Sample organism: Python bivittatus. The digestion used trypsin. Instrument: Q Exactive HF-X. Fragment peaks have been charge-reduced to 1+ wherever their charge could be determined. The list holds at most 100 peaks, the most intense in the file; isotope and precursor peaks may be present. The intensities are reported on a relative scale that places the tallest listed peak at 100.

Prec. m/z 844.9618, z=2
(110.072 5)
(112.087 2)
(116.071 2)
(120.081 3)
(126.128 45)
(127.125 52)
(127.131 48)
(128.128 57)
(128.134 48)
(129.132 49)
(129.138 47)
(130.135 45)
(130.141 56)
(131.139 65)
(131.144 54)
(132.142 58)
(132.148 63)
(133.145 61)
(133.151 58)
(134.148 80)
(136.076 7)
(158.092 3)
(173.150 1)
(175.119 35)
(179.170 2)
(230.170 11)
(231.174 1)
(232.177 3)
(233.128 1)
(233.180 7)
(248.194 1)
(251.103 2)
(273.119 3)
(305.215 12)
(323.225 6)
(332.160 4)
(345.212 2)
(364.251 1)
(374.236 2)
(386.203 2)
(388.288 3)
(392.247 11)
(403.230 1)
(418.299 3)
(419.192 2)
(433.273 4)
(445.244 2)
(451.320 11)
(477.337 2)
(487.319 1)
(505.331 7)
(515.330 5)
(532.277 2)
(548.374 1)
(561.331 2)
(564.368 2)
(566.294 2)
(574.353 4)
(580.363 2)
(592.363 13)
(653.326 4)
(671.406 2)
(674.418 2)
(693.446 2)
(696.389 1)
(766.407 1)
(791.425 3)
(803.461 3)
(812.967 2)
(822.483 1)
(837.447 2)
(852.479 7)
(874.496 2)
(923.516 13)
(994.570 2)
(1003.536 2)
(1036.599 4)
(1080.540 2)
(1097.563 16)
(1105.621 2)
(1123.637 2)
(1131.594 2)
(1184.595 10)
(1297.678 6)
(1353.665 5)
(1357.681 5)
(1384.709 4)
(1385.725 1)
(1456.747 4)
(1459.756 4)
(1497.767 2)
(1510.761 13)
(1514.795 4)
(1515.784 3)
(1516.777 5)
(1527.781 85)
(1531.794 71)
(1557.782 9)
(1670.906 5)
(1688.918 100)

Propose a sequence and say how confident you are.
[+304.2071]-SLSPYAISYLDR [confident]

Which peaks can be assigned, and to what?
175.12	y1
403.23	y3
566.29	y4
653.33	y5
766.41	y6
837.45	y7
1097.56	y9
1184.60	y10
1297.68	y11
392.25	b1
505.33	b2
592.36	b3
852.48	b5
923.52	b6
1036.60	b7
1123.64	b8
1514.80	b11
158.09	y1-NH3
273.12	y2-NH3
386.20	y3-NH3
1080.54	y9-NH3
487.32	b2-H2O
574.35	b3-H2O
671.41	b4-H2O
1105.62	b8-H2O
364.25	a1
477.34	a2
564.37	a3
1688.92	p
332.16	internal PYA
419.19	internal SPYA
445.24	internal PYAI
532.28	internal PYAIS
112.09	immonium R-NH3
136.08	immonium Y
305.22	tag ion
126.13	reporter ion
127.13	reporter ion
127.13	reporter ion
128.13	reporter ion
128.13	reporter ion
129.13	reporter ion
129.14	reporter ion
130.14	reporter ion
130.14	reporter ion
131.14	reporter ion
131.14	reporter ion
132.14	reporter ion
132.15	reporter ion
133.15	reporter ion
133.15	reporter ion
134.15	reporter ion

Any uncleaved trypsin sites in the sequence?
Count: 0.

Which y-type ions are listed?
y1, y3, y4, y5, y6, y7, y9, y10 and y11.

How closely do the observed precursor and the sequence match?
Expected m/z 844.9626; deviation -0.9 ppm.

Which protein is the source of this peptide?
Transmembrane protein 214 (TMEM214, A0A9F2NVZ3), residues 284 to 295.